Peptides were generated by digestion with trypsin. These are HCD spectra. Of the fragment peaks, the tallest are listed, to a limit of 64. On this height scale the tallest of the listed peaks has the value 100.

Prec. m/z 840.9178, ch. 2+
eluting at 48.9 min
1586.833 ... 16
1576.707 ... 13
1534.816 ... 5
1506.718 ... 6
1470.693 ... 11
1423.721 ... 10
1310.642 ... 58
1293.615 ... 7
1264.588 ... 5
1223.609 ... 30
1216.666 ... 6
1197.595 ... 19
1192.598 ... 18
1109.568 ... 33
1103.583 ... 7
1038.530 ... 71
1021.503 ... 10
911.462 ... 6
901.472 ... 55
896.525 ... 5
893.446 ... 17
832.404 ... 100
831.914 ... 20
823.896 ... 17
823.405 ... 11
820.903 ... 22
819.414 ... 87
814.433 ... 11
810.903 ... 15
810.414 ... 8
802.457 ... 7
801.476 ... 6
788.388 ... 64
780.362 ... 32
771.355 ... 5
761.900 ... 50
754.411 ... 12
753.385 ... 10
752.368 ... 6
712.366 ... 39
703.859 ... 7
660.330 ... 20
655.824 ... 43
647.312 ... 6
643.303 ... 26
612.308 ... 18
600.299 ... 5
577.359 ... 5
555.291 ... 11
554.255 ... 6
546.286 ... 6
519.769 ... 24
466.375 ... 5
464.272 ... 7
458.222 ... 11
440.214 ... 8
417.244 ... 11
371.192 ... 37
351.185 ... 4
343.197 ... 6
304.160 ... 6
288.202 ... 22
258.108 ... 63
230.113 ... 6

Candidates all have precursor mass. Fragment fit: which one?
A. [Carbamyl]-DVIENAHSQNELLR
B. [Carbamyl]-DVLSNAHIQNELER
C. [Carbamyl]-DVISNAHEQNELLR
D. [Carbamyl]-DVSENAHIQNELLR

Select B ([Carbamyl]-DVLSNAHIQNELER). b and y ions that find a matching peak: 9 for A, 26 for B, 19 for C and 6 for D.

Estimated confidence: 0.99
Peak assignments: 832.404 p-NH3++, 1038.530 y8, 788.388 y6, 258.108 b2, 1310.642 y11, 901.472 y7, 761.900 y13++, 655.824 y11++, 712.366 y12++, 371.192 b3, 1109.568 y9, 780.362 b7, 1223.609 y10, 643.303 b6, 519.769 y8++, 660.330 y5, 831.914 p-H2O++, 612.308 y10++, 893.446 b8, 555.291 y9++, 417.244 y3, 458.222 b4, 1423.721 y12, 753.385 y13-NH3++, 1021.503 b9, 440.214 b4-H2O, 1293.615 y11-NH3, 703.859 y12-NH3++, 546.286 y4, 752.368 a7, 230.113 a2, 1506.718 b13, 304.160 y2, 554.255 b5-H2O, 343.197 a3, 647.312 y11-NH3++, 1264.588 b11, 771.355 y6-NH3